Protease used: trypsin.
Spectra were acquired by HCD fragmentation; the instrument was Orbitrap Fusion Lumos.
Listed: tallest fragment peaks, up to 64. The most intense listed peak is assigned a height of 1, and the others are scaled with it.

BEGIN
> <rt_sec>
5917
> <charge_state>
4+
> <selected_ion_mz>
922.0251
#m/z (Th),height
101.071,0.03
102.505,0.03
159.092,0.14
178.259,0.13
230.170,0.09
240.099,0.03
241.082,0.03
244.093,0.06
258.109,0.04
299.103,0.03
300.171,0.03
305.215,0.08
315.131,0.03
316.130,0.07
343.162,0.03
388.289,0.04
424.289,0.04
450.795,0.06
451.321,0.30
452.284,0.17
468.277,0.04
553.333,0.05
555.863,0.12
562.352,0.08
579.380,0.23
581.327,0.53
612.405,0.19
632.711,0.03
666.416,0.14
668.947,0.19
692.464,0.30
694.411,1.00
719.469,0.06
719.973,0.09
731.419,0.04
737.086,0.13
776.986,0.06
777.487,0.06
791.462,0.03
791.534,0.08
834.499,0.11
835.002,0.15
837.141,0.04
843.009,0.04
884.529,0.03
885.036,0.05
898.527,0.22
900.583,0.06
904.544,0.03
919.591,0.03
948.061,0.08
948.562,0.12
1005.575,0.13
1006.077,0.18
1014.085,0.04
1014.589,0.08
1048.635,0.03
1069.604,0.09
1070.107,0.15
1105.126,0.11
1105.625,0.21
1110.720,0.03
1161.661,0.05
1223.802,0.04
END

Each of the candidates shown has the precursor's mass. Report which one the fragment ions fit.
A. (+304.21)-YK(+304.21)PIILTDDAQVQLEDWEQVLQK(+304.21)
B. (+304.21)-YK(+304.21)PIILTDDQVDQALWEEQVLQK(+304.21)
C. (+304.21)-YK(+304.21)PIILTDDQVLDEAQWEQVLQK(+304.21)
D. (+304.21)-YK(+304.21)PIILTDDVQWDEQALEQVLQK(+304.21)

(+304.21)-YK(+304.21)PIILTDDQVDQALWEEQVLQK(+304.21), candidate B. b and y ions matched: 17 for A, 23 for B, 19 for C and 18 for D.

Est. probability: 99%
Peak assignments:
imm Q 101.07
imm W 159.09
int EQ-H2O 240.10
int DQ 244.09
int EQ 258.11
int LW 300.17
intact tag 305.22
int DQA 315.13
int WE 316.13
int DQV 343.16
b2 2+ 450.80
y1 451.32
b1 468.28
b4 2+ 555.86
y2-NH3 562.35
y2 579.38
b5 2+ 612.41
b6 2+ 668.95
y3 692.46
b7 2+ 719.47
b7 2+ M+1 719.97
b8 2+ 776.99
b8 2+ M+1 777.49
y4 791.53
b9 2+ 834.50
b9 2+ M+1 835.00
b10 2+ 898.53
b2 900.58
y5 919.59
b11 2+ 948.06
b11 2+ M+1 948.56
b12 2+ 1005.58
b12 2+ M+1 1006.08
y6 1048.64
b13 2+ 1069.60
b13 2+ M+1 1070.11
b14 2+ 1105.13
b14 2+ M+1 1105.63
b4 1110.72
b15 2+ 1161.66
b5 1223.80